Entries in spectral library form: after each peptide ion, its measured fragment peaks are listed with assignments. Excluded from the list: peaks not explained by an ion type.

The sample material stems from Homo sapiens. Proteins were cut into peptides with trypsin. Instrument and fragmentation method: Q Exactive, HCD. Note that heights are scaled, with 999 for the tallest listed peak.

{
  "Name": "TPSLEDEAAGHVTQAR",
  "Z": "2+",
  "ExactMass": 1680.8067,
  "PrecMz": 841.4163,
  "mass_to_charge": [167.083,171.114,173.130,175.120,185.093,199.109,201.125,246.158,268.131,280.167,286.141,298.179,371.230,374.217,381.216,399.227,427.224,475.265,510.260,528.273,542.248,574.333,643.298,711.391,768.415,790.891,839.454,910.494,1039.535,1154.562,1283.606,1396.693,1483.722],
  "int": [159,593,211,265,239,737,175,152,549,191,491,130,210,141,306,273,240,574,127,181,156,384,227,359,976,269,999,835,681,956,900,293,497],
  "ann": ["internal PS-H2O","a2","internal SL-CO","y1","internal PS","b2","internal SL","y2","b3-H2O","internal PSL-H2O","b3","internal PSL","a4","y3","b4-H2O","b4","internal PSLE","y4","b5-H2O","b5","internal PSLED","y5","b6","y6","y7","y15^2","y8","y9","y10","y11","y12","y13","y14"]
}
Confidence in the match: 99%

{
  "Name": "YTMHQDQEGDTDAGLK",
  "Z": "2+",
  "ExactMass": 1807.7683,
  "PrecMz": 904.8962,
  "mass_to_charge": [129.103,130.087,136.076,147.113,237.123,241.112,244.093,247.108,260.197,265.118,266.125,269.107,317.219,381.154,388.256,503.287,505.227,533.219,604.330,661.281,707.312,776.387,1016.450,1148.506,1205.450,1258.549,1259.557,1276.564,1413.638,1421.536],
  "int": [456,327,182,495,181,200,202,201,245,193,331,263,525,124,999,140,312,313,421,244,107,201,164,458,164,168,304,326,135,119],
  "ann": ["y1-H2O","y1-NH3","Y immonium","y1","a2","internal MH-CO","internal QD","b2-H2O","y2","b2","internal HQ","internal MH","y3","internal HQD","y4","y5","a4","b4","y6","b5","y13^2","y8","y10-NH3","y11","b10","y12-H2O","y12-NH3","y12","y13","b12"]
}
Confidence in the match: 99%